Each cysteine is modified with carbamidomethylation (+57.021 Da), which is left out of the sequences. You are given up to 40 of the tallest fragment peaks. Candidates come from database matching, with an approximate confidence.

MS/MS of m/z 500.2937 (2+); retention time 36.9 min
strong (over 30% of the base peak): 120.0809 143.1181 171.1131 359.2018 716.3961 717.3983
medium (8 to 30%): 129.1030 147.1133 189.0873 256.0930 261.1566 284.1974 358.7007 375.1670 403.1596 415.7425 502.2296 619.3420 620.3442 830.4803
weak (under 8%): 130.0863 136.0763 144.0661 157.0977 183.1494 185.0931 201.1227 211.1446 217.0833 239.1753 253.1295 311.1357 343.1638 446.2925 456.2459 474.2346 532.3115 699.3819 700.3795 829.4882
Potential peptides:
1. AVLPSSALNK, 0.99
Elemental formula: C44H78N12O14; Intensity explained: 43%; Bond coverage: 6 of 9; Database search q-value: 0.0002; Protein's organism: Aspergillus oryzae; Observed mass: 998.573 Da
Explained peaks: 129.1030 = y1-H2O; 130.0863 = y1-NH3; 143.1181 = a2; 147.1133 = y1; 171.1131 = b2; 261.1566 = y2; 284.1974 = b3; 343.1638 = int. PSSA; 358.7007 = y7(2+); 456.2459 = int. PSSAL; 532.3115 = y5; 619.3420 = y6; 716.3961 = y7; 829.4882 = y8

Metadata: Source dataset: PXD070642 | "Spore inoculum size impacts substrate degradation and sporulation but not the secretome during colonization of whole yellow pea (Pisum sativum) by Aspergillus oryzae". The study's record names Lathyrus oleraceus and Aspergillus oryzae RIB40. Sample details: material: aqueous extract of colonized pea; time: 7 days; medium: whole yellow pea (solid-state fermentation). Proteolytic enzyme: trypsin. Acquisition was done on Orbitrap Exploris 480.